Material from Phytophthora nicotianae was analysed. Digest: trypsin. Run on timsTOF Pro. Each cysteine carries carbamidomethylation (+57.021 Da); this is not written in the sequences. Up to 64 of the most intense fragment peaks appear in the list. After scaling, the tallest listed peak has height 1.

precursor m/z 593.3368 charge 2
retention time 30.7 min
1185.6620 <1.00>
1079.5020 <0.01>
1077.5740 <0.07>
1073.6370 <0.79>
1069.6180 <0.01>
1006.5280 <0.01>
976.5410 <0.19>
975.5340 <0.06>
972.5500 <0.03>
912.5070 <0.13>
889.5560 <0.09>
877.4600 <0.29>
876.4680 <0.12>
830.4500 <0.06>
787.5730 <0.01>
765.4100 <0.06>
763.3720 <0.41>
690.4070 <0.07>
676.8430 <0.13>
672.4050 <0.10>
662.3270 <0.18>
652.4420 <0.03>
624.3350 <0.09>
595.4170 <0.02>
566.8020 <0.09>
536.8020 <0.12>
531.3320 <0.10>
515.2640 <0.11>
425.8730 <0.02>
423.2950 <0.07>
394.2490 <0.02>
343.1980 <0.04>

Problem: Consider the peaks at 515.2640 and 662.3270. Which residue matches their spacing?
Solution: The gap equals 147.0630 and corresponds to phenylalanine (F), which has a residue mass of 147.0684.

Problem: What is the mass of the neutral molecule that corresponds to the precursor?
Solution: Take the m/z, subtract 1.00728, multiply what remains by 2, and you get 1184.659 Da.

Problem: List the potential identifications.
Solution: LPVITFPQDR [99%]

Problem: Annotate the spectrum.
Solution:
ion	m/z
b4	423.2950
y4	515.2640
y9++	536.8020
y5	662.3270
y6	763.3720
y7	876.4680
y8	975.5340

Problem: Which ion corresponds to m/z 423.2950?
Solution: The peak at m/z 423.2950 is the ion b4, which here means the first 4 residues (LPVI), charge 1+.

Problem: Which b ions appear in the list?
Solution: b4.